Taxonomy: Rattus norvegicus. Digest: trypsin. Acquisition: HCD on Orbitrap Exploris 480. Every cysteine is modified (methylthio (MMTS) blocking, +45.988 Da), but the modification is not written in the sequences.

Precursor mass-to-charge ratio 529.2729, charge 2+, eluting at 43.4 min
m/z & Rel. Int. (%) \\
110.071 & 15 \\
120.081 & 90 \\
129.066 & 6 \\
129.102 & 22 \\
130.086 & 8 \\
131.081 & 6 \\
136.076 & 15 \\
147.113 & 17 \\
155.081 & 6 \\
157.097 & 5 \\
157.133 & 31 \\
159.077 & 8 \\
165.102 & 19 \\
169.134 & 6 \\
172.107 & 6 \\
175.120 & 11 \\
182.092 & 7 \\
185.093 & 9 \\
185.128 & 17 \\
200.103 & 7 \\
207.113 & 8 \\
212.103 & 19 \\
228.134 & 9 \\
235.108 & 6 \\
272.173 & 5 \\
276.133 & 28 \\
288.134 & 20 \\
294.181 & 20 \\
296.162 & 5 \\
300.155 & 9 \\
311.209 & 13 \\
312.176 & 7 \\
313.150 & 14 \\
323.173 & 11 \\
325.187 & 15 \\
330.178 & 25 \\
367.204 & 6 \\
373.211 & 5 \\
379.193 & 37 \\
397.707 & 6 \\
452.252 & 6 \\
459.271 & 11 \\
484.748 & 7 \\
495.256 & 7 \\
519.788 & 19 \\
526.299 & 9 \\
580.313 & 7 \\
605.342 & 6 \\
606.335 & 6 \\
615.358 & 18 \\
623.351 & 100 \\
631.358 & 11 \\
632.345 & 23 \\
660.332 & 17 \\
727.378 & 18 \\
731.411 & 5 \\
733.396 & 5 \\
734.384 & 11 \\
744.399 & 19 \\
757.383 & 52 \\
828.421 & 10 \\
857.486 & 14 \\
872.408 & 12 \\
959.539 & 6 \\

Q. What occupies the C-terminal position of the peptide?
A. The residue is lysine (K).

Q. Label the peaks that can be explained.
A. 147.113 -> y1 | 452.252 -> y4 | 580.313 -> y5 | 727.378 -> y6 | 828.421 -> y7 | 129.066 -> b2 | 129.102 -> y1-H2O | 130.086 -> y1-NH3 | 484.748 -> y9-H2O++ | 212.103 -> b3-H2O | 313.150 -> b4-H2O | 120.081 -> immonium F

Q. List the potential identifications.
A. AGTTFQSFAK
Assignment confidence: very high, 98%

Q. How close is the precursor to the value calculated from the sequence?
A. Since the calculated m/z is 529.2693, the error works out to +6.8 ppm.

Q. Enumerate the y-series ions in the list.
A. y1, y4, y5, y6 and y7.

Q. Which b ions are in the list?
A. b2.

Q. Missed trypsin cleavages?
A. No, none.